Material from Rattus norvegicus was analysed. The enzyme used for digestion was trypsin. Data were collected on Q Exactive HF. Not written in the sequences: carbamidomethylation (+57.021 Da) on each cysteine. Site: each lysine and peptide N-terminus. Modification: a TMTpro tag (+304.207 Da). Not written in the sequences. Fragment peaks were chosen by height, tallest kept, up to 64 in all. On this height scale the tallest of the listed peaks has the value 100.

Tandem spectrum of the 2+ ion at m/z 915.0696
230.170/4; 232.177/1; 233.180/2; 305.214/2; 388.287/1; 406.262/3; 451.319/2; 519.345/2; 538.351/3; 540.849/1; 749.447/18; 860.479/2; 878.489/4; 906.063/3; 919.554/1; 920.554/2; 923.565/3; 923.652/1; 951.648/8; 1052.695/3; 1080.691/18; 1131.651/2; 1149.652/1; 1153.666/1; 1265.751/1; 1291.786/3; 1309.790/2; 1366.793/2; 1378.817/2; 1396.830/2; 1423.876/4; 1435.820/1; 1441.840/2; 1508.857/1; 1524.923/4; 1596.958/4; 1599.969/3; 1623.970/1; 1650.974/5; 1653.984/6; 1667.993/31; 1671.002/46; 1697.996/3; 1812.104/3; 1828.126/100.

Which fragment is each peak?
m/z 749.45: y4
m/z 1080.69: b4
m/z 951.65: b3
m/z 878.49: y5
m/z 1423.88: y7
m/z 906.06: parent-H2O++
m/z 1052.70: a4
m/z 1291.79: b6
m/z 406.26: b1
m/z 538.35: y2
m/z 305.21: cleaved tag
m/z 451.32: y1
m/z 519.35: b2
m/z 860.48: y5-H2O
m/z 1378.82: b7
m/z 923.65: a3
m/z 540.85: b4++

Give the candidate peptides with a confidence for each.
TLKEPNSK 99%